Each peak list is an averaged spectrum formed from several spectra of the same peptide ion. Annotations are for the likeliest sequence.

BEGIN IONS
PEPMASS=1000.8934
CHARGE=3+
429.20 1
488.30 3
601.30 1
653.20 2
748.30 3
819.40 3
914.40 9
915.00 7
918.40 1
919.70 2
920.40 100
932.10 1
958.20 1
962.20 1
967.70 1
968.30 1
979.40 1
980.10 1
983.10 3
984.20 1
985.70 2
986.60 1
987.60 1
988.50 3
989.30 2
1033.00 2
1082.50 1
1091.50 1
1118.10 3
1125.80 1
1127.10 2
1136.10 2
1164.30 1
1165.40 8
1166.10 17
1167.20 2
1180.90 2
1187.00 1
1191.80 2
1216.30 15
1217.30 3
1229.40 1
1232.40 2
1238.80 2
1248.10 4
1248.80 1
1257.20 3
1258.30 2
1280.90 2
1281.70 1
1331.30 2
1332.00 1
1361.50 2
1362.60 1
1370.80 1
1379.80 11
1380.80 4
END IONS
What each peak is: 488.30 [y_4] | 653.20 [b_6-H2O] | 748.30 [y_6] | 819.40 [y_7] | 914.40 [y_25-H2O 3+] | 920.40 [y_25 3+] | 1033.00 [b_19-H2O 2+] | 1118.10 [b_21-H2O 2+] | 1166.10 [y_21 2+] | 1191.80 [b_22-H2O 2+] | 1216.30 [y_22 2+] | 1248.10 [b_23-H2O 2+] | 1257.20 [b_23 2+] | 1280.90 [y_23 2+] | 1331.30 [y_24 2+] | 1379.80 [y_25 2+]
Best candidate: ELPTETPLVSAYLKILGQEVAFININK (99%)
Modifications: none | Molecular formula: C139H226N32O41 | Calculated monoisotopic mass: 2999.6583 Da | Matched intensity: 70% | Organism: Gallus gallus | Residues the ladder does not order: E1-L2, P7-V20, F22-I23, N24-K27

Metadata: The sample derives from Gallus gallus. Peptides were fragmented with CID. Fragment tolerance: 0.5 m/z.